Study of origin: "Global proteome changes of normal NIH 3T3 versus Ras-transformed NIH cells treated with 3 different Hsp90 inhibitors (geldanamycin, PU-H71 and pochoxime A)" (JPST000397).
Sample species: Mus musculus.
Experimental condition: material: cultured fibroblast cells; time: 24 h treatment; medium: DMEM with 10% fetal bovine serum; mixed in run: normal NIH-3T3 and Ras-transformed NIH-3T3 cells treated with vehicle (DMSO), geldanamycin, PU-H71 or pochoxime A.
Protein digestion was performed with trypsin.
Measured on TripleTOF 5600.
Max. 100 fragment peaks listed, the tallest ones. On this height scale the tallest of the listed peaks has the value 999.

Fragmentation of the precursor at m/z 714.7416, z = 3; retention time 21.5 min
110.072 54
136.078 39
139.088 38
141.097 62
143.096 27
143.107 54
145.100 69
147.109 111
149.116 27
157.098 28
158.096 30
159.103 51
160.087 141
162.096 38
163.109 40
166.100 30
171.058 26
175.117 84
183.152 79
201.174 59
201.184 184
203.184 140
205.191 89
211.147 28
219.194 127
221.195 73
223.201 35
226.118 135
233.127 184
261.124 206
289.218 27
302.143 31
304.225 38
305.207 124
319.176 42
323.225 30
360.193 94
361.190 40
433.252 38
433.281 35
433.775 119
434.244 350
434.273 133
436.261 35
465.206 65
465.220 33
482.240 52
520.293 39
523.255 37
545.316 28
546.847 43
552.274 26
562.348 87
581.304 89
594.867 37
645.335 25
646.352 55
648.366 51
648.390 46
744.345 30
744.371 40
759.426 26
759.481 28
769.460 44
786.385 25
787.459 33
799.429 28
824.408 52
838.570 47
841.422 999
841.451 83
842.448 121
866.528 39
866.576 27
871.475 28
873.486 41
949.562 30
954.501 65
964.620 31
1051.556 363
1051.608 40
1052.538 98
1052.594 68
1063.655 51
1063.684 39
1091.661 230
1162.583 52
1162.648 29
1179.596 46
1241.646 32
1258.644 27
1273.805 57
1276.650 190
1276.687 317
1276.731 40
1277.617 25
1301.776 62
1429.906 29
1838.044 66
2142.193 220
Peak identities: y1 +R = 175.12; y3 +GS = 319.18; y3^2 = 160.09; y4 +Y = 482.24; y5 +V = 581.30; y6 +Y = 744.37; y7 +P = 841.42; y8 +I = 954.50; y9 +P = 1051.56; y10 +Q = 1179.60; y11 +P = 1276.65; b2^2 +(+304.21)-EK(+304.21) = 433.78; b4 +PQ = 1091.66; b5^2 +P = 594.87; y3-17 = 302.14; y4-17 = 465.21; y7-17 = 824.41; y10-17 = 1162.58; y11-18 = 1258.64; a2 = 838.57; int(PYV) = 360.19; int(PYVY) = 523.26; immonium Y = 136.08
Proposed peptide: (+304.21)-EK(+304.21)PQPIPYVYGSR (confidence 99%)
Mods: an iTRAQ 8-plex tag on the N-terminus and an iTRAQ 8-plex tag on K2
Formula: C85[13C]14H156N24[15N]2O26
Calculated mass: 2141.2094 Da
Cleavages seen: 10 of 12
Protein match: Glucose-6-phosphate 1-dehydrogenase X (G6pdx, Q00612)
Location: 475-487
Order not shown by the fragments: E1-K2, G11-S12